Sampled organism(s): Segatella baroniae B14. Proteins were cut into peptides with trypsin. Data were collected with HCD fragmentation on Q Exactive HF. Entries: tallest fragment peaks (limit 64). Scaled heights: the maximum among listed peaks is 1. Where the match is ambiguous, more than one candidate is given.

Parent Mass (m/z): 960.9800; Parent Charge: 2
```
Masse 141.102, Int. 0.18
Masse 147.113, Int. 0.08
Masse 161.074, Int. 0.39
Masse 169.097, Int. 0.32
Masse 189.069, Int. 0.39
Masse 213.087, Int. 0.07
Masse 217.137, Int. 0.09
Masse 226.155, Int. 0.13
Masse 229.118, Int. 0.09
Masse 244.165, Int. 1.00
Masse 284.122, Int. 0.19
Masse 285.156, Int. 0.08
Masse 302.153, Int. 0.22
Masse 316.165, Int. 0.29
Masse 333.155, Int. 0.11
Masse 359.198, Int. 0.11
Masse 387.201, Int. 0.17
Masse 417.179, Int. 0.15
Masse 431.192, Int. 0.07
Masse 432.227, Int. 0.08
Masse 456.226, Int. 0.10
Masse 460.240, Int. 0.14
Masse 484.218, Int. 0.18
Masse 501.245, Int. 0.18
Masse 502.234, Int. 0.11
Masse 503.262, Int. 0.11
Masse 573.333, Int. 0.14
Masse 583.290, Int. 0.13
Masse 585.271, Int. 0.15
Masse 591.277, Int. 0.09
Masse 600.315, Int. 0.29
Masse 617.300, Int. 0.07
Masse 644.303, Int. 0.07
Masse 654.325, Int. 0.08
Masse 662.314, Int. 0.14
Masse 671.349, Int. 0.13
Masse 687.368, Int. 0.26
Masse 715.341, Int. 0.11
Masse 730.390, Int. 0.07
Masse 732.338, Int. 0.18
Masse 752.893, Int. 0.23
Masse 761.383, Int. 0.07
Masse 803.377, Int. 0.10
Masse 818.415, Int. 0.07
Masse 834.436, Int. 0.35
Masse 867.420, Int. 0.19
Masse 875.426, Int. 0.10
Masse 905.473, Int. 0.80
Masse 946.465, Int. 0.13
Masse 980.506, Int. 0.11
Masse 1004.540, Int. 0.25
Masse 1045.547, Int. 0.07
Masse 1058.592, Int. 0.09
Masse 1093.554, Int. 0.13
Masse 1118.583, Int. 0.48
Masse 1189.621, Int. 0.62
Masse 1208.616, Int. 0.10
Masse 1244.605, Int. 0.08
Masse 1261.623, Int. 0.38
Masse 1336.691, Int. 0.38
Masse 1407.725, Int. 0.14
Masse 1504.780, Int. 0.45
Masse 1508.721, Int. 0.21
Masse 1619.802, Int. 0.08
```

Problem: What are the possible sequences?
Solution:
1. GMLDPAFANVAFNLTDPK (99%)

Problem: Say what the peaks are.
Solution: y2 at 244.165; y8 at 905.473; y11 at 1189.621; y10 at 1118.583; y14 at 1504.780; a2 at 161.074; b2 at 189.069; y12 at 1336.691; y7 at 834.436; internal PA at 169.097; internal PAFANV at 600.315; internal PAF at 316.165; y6 at 687.368; y9 at 1004.540; y14++ at 752.893; b3 at 302.153; internal DPA at 284.122; b7 at 732.338; internal PAFAN at 501.245; internal PA-CO at 141.102; internal PAFA at 387.201; b4 at 417.179; b6 at 585.271; y13 at 1407.725; y4 at 460.240; y2-H2O at 226.155; internal FAN at 333.155; b8 at 803.377; internal LD at 229.118; y1 at 147.113; internal ANV at 285.156; y15 at 1619.802; internal FANV at 432.227; internal DP at 213.087; internal DPAF at 431.192

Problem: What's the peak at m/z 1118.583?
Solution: For m/z 1118.583, the assignment is y10: the last 10 residues (NVAFNLTDPK), charge 1+.

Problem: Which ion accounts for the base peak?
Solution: m/z: 244.165 | Ion: y2 | Description: the last 2 residues (PK), charge 1+